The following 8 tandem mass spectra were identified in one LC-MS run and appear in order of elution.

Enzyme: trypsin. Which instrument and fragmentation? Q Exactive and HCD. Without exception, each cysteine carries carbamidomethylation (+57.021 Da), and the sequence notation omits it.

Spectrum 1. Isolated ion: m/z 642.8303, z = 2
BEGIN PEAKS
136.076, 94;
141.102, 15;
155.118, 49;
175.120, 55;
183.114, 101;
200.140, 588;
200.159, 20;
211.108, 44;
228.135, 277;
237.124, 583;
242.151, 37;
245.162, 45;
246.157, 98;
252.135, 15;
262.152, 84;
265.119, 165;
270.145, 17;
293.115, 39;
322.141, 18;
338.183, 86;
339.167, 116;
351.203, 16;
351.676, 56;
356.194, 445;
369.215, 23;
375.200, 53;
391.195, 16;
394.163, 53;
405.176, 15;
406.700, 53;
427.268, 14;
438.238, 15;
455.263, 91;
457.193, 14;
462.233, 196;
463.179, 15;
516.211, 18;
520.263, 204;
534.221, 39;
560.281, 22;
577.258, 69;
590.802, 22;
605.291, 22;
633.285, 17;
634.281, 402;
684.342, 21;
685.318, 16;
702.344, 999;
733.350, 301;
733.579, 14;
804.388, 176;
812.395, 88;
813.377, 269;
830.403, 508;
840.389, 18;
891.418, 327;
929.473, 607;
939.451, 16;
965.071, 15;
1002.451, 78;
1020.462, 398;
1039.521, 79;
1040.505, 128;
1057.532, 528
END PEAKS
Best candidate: NIQVQPTEEAR
Est. probability: 0.99
Interpreted peaks: 175.120 = y1, 246.157 = y2, 375.200 = y3, 605.291 = y5, 702.344 = y6, 351.676 = y6²⁺, 830.403 = y7, 929.473 = y8, 1057.532 = y9, 228.135 = b2, 356.194 = b3, 455.263 = b4, 685.318 = y6-NH3, 812.395 = y7-H2O, 813.377 = y7-NH3, 406.700 = y7-H2O²⁺, 1040.505 = y9-NH3, 520.263 = y9-H2O²⁺, 211.108 = b2-NH3, 338.183 = b3-H2O, 339.167 = b3-NH3, 438.238 = b4-NH3, 200.140 = a2, 427.268 = a4, 242.151 = int. IQ, 457.193 = int. PTEE

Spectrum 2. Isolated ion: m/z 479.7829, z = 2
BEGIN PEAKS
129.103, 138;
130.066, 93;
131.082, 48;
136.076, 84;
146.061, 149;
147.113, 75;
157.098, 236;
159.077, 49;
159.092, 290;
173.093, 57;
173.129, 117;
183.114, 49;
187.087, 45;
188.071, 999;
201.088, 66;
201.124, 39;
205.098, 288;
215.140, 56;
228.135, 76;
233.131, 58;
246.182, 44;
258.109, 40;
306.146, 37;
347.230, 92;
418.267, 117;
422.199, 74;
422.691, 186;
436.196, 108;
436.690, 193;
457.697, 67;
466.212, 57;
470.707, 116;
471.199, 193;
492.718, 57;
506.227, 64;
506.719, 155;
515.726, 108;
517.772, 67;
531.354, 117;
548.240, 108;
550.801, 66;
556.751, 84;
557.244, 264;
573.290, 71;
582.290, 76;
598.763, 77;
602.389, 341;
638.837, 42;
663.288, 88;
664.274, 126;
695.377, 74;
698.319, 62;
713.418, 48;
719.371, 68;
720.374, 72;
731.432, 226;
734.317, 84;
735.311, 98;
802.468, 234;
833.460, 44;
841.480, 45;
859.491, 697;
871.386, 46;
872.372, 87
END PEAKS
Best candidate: VGAEALATVK
Est. probability: 0.99
Interpreted peaks: 147.113 = y1, 246.182 = y2, 347.230 = y3, 418.267 = y4, 531.354 = y5, 602.389 = y6, 731.432 = y7, 802.468 = y8, 859.491 = y9, 157.098 = b2, 228.135 = b3, 713.418 = y7-H2O, 841.480 = y9-H2O, 695.377 = b8-H2O, 129.103 = a2, 258.109 = int. GAE

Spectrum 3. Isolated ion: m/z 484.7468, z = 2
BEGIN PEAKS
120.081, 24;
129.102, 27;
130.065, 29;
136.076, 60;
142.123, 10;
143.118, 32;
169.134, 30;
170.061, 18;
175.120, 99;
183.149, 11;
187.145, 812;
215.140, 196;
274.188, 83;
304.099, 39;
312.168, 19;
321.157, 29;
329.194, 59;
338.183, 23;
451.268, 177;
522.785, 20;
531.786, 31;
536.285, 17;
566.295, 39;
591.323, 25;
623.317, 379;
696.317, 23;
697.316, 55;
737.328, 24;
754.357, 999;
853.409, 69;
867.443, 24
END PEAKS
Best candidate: TLMGDLYR
Est. probability: 0.99
Interpreted peaks: 175.120 = y1, 338.183 = y2, 451.268 = y3, 566.295 = y4, 623.317 = y5, 754.357 = y6, 867.443 = y7, 215.140 = b2, 321.157 = y2-NH3, 737.328 = y6-NH3, 187.145 = a2, 304.099 = int. MGD, 136.076 = Y immonium

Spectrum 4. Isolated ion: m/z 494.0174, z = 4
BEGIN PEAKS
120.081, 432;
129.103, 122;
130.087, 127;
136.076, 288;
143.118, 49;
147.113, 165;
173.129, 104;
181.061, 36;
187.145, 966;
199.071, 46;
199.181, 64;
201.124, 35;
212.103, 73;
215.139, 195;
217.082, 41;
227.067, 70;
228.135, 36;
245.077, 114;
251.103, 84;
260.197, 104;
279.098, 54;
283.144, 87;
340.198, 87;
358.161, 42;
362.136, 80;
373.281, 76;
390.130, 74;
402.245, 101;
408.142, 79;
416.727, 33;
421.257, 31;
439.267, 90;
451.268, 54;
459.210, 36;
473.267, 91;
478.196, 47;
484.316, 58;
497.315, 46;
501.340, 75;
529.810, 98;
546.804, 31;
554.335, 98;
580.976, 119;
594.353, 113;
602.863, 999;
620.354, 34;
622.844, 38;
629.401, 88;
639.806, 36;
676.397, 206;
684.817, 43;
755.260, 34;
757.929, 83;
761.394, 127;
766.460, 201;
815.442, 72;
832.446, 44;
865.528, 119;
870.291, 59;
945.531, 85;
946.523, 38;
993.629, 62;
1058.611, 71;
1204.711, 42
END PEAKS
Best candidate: TLEDYFPNKVHQQLIK
Est. probability: 0.99
Interpreted peaks: 147.113 = y1, 260.197 = y2, 373.281 = y3, 187.145 = y3²⁺, 501.340 = y4, 629.401 = y5, 766.460 = y6, 865.528 = y7, 993.629 = y8, 497.315 = y8²⁺, 554.335 = y9²⁺, 1204.711 = y10, 602.863 = y10²⁺, 402.245 = y10³⁺, 676.397 = y11²⁺, 451.268 = y11³⁺, 757.929 = y12²⁺, 815.442 = y13²⁺, 215.139 = b2, 459.210 = b4, 129.103 = y1-H2O, 130.087 = y1-NH3, 484.316 = y4-NH3, 594.353 = y10-NH3²⁺, 212.103 = int. PN, 217.082 = int. ED-CO, 227.067 = int. ED-H2O, 245.077 = int. ED, 251.103 = int. DY-CO, 279.098 = int. DY, 340.198 = int. PNK, 358.161 = int. LED, 390.130 = int. EDY-H2O, 408.142 = int. EDY, 439.267 = int. PNKV, 120.081 = F immonium, 136.076 = Y immonium

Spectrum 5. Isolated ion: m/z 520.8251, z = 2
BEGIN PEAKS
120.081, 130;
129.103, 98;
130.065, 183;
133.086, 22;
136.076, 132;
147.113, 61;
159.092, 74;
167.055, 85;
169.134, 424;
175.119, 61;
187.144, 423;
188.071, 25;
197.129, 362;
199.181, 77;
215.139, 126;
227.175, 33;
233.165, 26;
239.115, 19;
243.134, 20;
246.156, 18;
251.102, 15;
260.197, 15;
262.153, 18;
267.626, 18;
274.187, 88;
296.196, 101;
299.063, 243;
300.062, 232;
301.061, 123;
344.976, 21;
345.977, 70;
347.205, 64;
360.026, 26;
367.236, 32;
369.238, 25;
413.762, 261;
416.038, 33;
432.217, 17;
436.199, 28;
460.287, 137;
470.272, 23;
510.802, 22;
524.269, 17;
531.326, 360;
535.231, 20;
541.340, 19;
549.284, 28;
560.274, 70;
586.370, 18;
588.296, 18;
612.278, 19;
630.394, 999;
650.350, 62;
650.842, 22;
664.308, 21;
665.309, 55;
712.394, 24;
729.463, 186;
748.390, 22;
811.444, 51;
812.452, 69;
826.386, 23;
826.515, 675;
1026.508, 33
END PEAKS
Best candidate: TIPVVALTRA
Est. probability: 0.99
Interpreted peaks: 246.156 = y2, 347.205 = y3, 460.287 = y4, 531.326 = y5, 630.394 = y6, 729.463 = y7, 826.515 = y8, 413.762 = y8²⁺, 215.139 = b2, 197.129 = b2-H2O, 187.144 = a2, 296.196 = int. PVV, 367.236 = int. PVVA

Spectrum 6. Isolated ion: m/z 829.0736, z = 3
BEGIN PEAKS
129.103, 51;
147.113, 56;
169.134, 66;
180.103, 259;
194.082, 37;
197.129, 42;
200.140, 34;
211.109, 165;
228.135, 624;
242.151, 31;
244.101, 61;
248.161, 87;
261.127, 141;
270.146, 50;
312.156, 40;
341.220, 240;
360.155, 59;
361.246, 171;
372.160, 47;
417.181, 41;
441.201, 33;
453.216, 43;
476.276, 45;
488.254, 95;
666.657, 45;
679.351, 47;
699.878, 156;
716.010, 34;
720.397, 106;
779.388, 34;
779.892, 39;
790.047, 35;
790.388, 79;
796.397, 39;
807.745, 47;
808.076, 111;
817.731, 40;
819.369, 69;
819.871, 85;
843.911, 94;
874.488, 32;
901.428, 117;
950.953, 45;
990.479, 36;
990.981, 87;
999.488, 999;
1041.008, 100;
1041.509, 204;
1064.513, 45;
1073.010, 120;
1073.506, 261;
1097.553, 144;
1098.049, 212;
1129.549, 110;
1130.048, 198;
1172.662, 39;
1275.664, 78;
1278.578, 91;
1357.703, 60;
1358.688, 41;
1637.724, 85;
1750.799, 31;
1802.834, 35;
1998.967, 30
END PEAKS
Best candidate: VQIM[+15.9949]PVDEAEGYRFNPFDLTK
Est. probability: 0.99
Interpreted peaks: 147.113 = y1, 248.161 = y2, 361.246 = y3, 476.276 = y4, 720.397 = y6, 1357.703 = y11, 679.351 = y11²⁺, 779.388 = y13²⁺, 843.911 = y14²⁺, 901.428 = y15²⁺, 950.953 = y16²⁺, 1073.010 = y18²⁺, 1129.549 = y19²⁺, 228.135 = b2, 341.220 = b3, 488.254 = b4, 999.488 = b9, 129.103 = y1-H2O, 990.479 = y17-H2O²⁺, 990.981 = y17-NH3²⁺, 1041.008 = y18-CH4SO²⁺, 1097.553 = y19-CH4SO²⁺, 211.109 = b2-NH3, 200.140 = a2, 807.745 = prec-CH4SO³⁺, 169.134 = int. PV-CO, 197.129 = int. PV, 242.151 = int. QI, 261.127 = int. IM[+15.9949], 312.156 = int. PVD, 360.155 = int. PFD, 441.201 = int. PVDE, 779.892 = y13²⁺+i, 808.076 = prec-CH4SO³⁺+i, 1041.509 = y18-CH4SO²⁺+i, 1073.506 = y18²⁺+i, 1098.049 = y19-CH4SO²⁺+i, 1130.048 = y19²⁺+i

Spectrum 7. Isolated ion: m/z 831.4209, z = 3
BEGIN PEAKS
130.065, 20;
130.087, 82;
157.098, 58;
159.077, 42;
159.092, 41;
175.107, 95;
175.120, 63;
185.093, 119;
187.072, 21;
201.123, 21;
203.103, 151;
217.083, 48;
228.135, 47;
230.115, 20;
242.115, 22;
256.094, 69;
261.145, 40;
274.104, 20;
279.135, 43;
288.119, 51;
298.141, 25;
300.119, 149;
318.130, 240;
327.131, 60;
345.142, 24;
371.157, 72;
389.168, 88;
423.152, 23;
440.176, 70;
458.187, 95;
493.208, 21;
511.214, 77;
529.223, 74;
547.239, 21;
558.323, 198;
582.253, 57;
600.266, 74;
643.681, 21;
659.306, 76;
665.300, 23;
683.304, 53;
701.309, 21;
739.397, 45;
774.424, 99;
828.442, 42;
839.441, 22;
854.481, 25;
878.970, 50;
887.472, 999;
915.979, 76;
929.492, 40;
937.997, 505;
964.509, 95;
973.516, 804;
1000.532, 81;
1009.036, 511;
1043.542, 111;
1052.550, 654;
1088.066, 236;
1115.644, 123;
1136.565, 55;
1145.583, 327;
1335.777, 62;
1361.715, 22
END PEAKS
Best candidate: TTDASAATPEAVFDMIAASTPLRR
Est. probability: 0.90
Interpreted peaks: 175.120 = y1, 1115.644 = y10, 558.323 = y10²⁺, 774.424 = y14²⁺, 887.472 = y16²⁺, 937.997 = y17²⁺, 973.516 = y18²⁺, 1009.036 = y19²⁺, 1052.550 = y20²⁺, 1088.066 = y21²⁺, 1145.583 = y22²⁺, 203.103 = b2, 318.130 = b3, 389.168 = b4, 547.239 = b6, 854.481 = y8-NH3, 964.509 = y18-H2O²⁺, 1043.542 = y20-H2O²⁺, 185.093 = b2-H2O, 300.119 = b3-H2O, 371.157 = b4-H2O, 458.187 = b5-H2O, 529.223 = b6-H2O, 600.266 = b7-H2O, 701.309 = b8-H2O, 175.107 = a2, 159.077 = int. AS, 187.072 = int. DA, 217.083 = int. TD, 230.115 = int. ASA, 256.094 = int. DAS-H2O, 274.104 = int. DAS, 288.119 = int. TDA, 298.141 = int. PEA, 345.142 = int. DASA, 659.306 = int. PEAVFD

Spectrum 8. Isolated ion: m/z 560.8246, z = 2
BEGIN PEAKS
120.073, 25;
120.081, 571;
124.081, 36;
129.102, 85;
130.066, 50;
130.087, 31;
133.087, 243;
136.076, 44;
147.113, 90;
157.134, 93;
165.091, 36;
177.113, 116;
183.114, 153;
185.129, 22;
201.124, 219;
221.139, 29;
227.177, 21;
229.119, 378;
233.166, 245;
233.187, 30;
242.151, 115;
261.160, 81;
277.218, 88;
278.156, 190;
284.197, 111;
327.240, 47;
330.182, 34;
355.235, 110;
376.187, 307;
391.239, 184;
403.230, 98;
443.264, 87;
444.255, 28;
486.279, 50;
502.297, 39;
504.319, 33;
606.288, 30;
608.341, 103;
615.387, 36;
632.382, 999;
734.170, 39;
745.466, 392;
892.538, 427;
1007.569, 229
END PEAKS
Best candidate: LDFIAGLLMK
Est. probability: 0.99
Interpreted peaks: 147.113 = y1, 278.156 = y2, 391.239 = y3, 504.319 = y4, 632.382 = y6, 745.466 = y7, 892.538 = y8, 1007.569 = y9, 229.119 = b2, 376.187 = b3, 129.102 = y1-H2O, 130.087 = y1-NH3, 201.124 = a2, 157.134 = int. IA-CO, 185.129 = int. IA, 227.177 = int. LL, 233.166 = int. FI-CO, 242.151 = int. IAG, 261.160 = int. FI, 284.197 = int. GLL, 355.235 = int. IAGL, 120.081 = F immonium